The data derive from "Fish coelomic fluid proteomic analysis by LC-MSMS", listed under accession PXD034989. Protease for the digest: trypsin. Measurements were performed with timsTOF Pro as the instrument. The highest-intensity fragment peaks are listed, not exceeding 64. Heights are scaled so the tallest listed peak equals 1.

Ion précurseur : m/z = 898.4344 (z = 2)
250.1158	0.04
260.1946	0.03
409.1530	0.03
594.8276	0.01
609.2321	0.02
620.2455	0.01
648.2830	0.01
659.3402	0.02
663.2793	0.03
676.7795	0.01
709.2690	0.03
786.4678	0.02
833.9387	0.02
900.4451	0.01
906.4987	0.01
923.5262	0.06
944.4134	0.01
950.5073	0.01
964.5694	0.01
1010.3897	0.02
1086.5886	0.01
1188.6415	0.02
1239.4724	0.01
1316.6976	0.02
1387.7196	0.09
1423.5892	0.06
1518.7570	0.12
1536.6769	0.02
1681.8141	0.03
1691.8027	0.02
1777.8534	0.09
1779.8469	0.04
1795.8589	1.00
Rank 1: NYMAETYHNDIALIK
Confidence: firm, 99%
Elemental formula: C80H122N20O25S; Error: -3.8 ppm; Explained intensity: 81%; Cleavages seen: 11 of 14; Precursor neutral mass: 1794.854 Da
Peaks accounted for: y2 (260.19); y7 (786.47); y8 (923.53); y9 (1086.59); y12 (1387.72); y13 (1518.76); y14 (1681.81); b3 (409.15); b5 (609.23); b8 (1010.39); b10 (1239.47); b10 2+ (620.25); b11 2+ (676.78); b12 (1423.59); b13 (1536.68); y8-NH3 (906.50); a2 (250.12); precursor (1795.86)